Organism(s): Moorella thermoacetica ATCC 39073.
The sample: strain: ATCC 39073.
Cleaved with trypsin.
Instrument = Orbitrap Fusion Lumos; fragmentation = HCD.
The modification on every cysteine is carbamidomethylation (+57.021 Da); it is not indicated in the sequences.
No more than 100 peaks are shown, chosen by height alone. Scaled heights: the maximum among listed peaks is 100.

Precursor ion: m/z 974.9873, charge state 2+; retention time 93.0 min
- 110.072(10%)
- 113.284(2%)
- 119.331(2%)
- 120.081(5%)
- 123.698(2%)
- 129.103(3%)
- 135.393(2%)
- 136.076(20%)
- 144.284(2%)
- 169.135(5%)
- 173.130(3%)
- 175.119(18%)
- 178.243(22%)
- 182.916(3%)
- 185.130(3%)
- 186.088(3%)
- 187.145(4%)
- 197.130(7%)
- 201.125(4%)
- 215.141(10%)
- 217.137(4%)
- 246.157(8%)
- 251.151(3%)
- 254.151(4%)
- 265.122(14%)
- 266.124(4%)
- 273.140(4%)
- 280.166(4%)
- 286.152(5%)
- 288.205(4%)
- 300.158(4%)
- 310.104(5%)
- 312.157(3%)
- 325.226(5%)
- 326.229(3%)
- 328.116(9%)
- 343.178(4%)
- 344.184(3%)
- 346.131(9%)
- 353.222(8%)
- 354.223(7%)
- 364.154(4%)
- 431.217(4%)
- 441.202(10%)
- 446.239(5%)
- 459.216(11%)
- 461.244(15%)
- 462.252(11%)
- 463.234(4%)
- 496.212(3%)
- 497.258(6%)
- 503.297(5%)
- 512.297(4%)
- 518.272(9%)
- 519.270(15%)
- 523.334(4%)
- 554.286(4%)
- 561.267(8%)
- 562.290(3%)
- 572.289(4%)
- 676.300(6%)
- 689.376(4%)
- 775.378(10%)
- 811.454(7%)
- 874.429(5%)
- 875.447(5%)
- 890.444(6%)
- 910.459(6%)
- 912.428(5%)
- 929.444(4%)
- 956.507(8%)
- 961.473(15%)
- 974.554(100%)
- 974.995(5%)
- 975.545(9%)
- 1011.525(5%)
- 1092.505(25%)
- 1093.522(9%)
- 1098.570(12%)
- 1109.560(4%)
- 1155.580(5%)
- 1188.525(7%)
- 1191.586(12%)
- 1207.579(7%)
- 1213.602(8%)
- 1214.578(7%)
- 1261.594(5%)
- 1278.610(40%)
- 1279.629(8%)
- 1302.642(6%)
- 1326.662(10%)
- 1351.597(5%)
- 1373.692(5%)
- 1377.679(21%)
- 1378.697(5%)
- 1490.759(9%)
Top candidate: EDTILVSVMSVNNEVGSR [very strong]
Elemental formula: C80H137N23O31S
Theoretical neutral mass: 1947.9572 Da
Precursor error: +1.5 ppm
Intensity explained: 28%
Cleavages seen: 11 of 17
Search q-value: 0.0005
Observed mass: 1947.960 Da
Assigned peaks: y12 (1278.610); y10 (1092.505); y13 (1377.679); y1 (175.119); y9 (961.473); y11 (1191.586); b4 (459.216); b4-H2O (441.202); y7 (775.378); b3 (346.131); y14 (1490.759); b3-H2O (328.116); y17²⁺ (910.459); y8 (874.429); y12-NH3 (1261.594); b5 (572.289); b5-H2O (554.286); a4 (431.217)